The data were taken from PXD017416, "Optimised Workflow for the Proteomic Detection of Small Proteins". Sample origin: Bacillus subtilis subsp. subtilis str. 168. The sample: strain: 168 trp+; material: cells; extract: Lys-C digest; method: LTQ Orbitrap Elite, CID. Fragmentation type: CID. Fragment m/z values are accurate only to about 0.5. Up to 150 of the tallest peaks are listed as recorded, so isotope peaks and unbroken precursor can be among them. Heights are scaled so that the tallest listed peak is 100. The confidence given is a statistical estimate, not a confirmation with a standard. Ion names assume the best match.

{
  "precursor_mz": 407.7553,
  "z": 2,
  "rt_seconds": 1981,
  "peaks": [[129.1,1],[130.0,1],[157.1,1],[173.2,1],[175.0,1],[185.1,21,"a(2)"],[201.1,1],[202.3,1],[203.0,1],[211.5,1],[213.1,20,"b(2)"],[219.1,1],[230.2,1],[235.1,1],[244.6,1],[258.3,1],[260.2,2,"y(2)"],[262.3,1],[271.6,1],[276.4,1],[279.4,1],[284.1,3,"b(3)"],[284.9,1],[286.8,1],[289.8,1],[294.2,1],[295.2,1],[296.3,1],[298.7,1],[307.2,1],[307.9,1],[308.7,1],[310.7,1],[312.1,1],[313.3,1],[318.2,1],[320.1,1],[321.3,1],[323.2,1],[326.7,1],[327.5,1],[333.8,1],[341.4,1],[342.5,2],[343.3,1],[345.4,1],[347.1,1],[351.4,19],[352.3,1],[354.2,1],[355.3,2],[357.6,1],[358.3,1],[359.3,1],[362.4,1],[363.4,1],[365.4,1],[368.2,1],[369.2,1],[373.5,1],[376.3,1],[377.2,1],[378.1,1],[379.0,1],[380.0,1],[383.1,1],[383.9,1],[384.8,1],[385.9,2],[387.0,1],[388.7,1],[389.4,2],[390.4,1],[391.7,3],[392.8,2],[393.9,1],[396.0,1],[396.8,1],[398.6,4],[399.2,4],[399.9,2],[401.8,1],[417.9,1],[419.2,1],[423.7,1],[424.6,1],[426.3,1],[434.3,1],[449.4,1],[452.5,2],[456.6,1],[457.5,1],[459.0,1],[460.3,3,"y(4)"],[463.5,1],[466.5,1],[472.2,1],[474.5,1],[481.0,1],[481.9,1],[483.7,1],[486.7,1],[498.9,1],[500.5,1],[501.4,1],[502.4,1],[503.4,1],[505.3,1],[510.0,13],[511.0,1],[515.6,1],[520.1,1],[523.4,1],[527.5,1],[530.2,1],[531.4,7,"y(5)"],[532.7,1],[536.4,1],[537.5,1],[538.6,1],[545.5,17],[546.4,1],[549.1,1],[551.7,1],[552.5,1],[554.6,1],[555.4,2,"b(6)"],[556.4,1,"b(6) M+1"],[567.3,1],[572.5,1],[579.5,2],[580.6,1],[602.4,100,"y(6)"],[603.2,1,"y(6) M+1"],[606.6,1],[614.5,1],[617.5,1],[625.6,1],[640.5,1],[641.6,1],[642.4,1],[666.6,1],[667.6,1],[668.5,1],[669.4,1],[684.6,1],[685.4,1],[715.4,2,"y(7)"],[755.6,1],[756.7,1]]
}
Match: VIAAAEIK [99%]
Molecular formula: C37H67N9O11
Matched intensity: 56%
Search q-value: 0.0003
Measured neutral mass: 813.496 Da